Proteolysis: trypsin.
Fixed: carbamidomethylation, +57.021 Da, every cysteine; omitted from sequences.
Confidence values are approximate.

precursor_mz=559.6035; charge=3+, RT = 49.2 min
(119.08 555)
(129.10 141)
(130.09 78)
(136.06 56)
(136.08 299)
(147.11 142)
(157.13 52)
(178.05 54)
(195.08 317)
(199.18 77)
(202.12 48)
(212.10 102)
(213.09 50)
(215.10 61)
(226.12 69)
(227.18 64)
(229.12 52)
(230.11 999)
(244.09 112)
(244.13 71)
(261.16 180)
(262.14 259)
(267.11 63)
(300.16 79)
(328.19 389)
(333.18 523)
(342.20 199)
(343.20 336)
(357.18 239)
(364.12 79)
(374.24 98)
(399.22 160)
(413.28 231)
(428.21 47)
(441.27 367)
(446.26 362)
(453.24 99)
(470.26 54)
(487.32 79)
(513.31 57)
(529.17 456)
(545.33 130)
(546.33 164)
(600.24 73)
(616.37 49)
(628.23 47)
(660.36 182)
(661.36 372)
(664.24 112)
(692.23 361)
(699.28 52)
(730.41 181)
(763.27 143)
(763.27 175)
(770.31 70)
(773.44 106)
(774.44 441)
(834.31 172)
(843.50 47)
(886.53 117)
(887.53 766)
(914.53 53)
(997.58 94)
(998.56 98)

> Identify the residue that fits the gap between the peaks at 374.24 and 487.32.
For a gap of 113.08, the match is leucine or isoleucine (L/I), with residue mass 113.08.

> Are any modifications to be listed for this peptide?
The answer is yes: oxidation on M4.

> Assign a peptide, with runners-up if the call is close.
{"HEDM[Oxidation]YAAINELINK": "99%"}

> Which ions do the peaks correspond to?
129.10 -> y1-H2O; 130.09 -> y1-NH3; 136.08 -> imm. Y; 147.11 -> y1; 244.13 -> y2-NH3; 261.16 -> y2; 267.11 -> b2; 357.18 -> internal-INE; 364.12 -> b3-H2O; 374.24 -> y3; 428.21 -> internal-AINE; 470.26 -> internal-INEL; 487.32 -> y4; 529.17 -> b4; 616.37 -> y5; 628.23 -> b5-CH4SO; 664.24 -> a5; 692.23 -> b5; 699.28 -> b6-CH4SO; 730.41 -> y6; 763.27 -> b6; 770.31 -> b7-CH4SO; 834.31 -> b7; 843.50 -> y7; 914.53 -> y8

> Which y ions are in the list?
y1, y2, y3, y4, y5, y6, y7 and y8.

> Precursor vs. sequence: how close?
Theoretical m/z = 559.6031, thus error = +0.7 ppm.

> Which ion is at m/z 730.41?
mz=730.41; ion=y6; description=the last 6 residues (NELINK), charge 1+